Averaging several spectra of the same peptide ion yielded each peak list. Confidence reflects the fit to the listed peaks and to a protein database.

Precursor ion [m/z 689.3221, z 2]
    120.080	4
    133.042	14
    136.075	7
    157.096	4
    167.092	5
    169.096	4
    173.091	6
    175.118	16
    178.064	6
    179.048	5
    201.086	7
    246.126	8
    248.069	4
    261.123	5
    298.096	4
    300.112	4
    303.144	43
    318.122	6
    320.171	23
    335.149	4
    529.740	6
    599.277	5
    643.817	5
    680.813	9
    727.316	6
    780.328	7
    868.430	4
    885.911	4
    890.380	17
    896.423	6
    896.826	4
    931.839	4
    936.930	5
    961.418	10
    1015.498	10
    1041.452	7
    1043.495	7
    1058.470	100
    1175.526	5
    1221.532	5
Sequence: YRPAYGSTFC[Carbamidomethyl]R
Probability: 99%
PTMs: carbamidomethylation on C10
Elemental formula: C61H88N18O17S
Explained intensity: 76%
Backbone bonds with an ion: 7 of 10
Protein match: Keratin-associated protein 13-2 (KRTAP13-2, Q52LG2)
Species: Homo sapiens
Fragment matches: {"120.080": "immonium F", "133.042": "immonium C(cam)", "136.075": "immonium Y", "169.096": "PA internal", "175.118": "y_1", "303.144": "b_2-NH3", "318.122": "y_2-NH3", "320.171": "b_2", "335.149": "y_2", "529.740": "y_9^2", "599.277": "y_10-NH3^2", "680.813": "p-NH3^2", "727.316": "y_6", "868.430": "a_8", "890.380": "y_7", "896.423": "b_8", "961.418": "y_8", "1015.498": "a_9", "1041.452": "y_9-NH3", "1043.495": "b_9", "1058.470": "y_9"}

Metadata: Taxonomy: Homo sapiens. Fragmentation: HCD.